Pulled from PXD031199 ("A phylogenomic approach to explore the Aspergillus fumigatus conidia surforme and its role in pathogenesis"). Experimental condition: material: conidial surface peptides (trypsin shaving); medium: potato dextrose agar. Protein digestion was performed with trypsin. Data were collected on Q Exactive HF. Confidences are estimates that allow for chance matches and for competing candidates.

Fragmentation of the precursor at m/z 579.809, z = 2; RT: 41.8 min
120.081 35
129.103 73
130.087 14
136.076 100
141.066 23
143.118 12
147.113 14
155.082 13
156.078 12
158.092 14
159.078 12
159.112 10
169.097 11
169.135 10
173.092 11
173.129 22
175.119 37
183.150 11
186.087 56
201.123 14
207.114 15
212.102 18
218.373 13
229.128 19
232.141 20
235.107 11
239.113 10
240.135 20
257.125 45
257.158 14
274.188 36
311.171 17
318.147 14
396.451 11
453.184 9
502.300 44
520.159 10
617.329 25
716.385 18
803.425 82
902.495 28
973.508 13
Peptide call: GGAAVSVDVEVR
Conf.: 99%
Mods: none | Elemental formula: C48H83N15O18 | Calculated monoisotopic mass: 1157.6041 Da | Share of listed intensity explained: 41% | Bonds covered: 7 of 11 | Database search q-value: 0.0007 | Residues the ladder does not order: G1-A3, S6-V7, V9-E10
Identified fragments: 175.119 = y1 | 274.188 = y2 | 502.300 = y4 | 617.329 = y5 | 803.425 = y7 | 902.495 = y8 | 186.087 = b3 | 257.125 = b4 | 257.158 = y2-NH3 | 239.113 = b4-H2O | 158.092 = a3 | 229.128 = a4